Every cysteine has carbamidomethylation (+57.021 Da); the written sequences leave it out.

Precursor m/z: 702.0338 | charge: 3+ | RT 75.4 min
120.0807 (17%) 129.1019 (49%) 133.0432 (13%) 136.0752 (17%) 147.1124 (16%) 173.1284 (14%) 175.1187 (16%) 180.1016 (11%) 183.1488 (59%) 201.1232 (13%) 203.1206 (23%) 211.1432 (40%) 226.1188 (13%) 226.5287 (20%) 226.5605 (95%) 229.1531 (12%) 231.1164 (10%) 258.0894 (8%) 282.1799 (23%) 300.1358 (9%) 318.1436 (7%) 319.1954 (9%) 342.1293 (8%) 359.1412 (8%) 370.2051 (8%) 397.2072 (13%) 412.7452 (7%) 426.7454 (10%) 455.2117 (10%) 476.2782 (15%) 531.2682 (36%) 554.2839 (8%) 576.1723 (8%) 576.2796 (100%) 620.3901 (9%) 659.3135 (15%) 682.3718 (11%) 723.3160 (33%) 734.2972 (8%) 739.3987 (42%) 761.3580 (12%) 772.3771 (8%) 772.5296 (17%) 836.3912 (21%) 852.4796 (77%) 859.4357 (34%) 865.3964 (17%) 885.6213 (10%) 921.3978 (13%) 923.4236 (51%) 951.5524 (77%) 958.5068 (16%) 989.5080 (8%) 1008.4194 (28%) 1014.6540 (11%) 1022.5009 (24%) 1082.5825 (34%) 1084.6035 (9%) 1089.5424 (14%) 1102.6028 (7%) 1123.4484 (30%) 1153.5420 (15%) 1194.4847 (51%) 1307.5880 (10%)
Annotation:
ion	m/z
y1	147.1124
y3	319.1954
y5	576.2796
y6	723.3160
y7	836.3912
y8	923.4236
y9	1022.5009
y10	1153.5420
b7	739.3987
b7++	370.2051
b8	852.4796
b8++	426.7454
b9	951.5524
b9++	476.2782
b10	1082.5825
y1-H2O	129.1019
y2-NH3	201.1232
y4-H2O++	231.1164
y6-CH4SO	659.3135
y8-CH4SO	859.4357
y9-CH4SO	958.5068
y10-CH4SO	1089.5424
internal-PED	342.1293
internal-PEDI	455.2117
internal-PEDIV	554.2839
immonium C(cam)	133.0432
Plausible peptides:
* IGVKPEDIVMVSIM[+15.9949]PCTAK [secure]
Mods: oxidation on M14; Precursor error: +0.8 ppm; Share of listed intensity explained: 50%; Bond coverage: 10 of 18; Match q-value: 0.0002; Protein: 4Fe-4S dicluster domain-containing protein (CBS1_09600, A0ABX5QU33); Position in protein: 341-359; Taxon: Fervidobacterium changbaicum

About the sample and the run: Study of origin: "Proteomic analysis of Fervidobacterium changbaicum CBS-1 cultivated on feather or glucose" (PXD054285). Organism(s): Fervidobacterium changbaicum. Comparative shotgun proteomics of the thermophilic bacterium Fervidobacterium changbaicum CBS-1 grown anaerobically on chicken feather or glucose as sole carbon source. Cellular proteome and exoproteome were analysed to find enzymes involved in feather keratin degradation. Experimental condition: strain: CBS-1; genome: CP026721. Enzyme used for proteolysis: trypsin. Which instrument? Orbitrap Exploris 480.